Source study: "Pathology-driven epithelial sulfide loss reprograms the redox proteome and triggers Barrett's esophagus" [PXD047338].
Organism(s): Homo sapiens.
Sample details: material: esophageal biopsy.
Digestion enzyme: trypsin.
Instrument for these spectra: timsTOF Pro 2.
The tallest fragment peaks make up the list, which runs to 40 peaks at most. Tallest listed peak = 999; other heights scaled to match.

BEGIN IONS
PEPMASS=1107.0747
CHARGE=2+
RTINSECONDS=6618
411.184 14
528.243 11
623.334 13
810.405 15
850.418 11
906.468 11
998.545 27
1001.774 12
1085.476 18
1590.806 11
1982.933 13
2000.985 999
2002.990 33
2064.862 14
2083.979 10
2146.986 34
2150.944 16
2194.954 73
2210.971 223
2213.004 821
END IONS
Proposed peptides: unidentified
Observed mass: 2212.135 Da